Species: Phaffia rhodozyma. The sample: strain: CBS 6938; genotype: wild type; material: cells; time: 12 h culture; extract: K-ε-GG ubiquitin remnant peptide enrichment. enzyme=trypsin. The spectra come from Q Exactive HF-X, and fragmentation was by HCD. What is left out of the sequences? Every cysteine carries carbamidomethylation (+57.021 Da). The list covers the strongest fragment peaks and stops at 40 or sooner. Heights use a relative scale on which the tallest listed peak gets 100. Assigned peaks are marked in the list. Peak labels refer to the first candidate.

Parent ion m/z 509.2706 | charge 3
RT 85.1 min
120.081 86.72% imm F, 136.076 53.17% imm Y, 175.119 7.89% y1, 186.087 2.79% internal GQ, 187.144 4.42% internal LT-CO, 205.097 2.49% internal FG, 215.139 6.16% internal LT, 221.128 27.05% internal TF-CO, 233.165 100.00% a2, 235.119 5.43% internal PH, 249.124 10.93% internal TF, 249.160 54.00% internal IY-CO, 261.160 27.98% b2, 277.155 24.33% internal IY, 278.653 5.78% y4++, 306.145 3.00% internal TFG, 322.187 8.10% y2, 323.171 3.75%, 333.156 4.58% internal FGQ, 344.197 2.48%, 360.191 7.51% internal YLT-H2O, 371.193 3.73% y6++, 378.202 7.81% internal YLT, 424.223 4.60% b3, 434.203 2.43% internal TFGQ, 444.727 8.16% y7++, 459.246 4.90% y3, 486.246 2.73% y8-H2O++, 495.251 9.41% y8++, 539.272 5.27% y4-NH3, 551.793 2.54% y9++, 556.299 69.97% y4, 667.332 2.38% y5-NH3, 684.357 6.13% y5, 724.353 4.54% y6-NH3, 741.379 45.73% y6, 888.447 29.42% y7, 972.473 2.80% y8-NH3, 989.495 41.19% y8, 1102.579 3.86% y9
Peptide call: FIYLTFGQPHFR
ID confidence: 0.99
Elemental formula: C76H104N18O16 | Monoisotopic mass: 1524.7878 Da | Explained intensity: 99% | Species: Phaffia rhodozyma | Measured neutral mass: 1524.790 Da | Order not shown by the fragments: F1-I2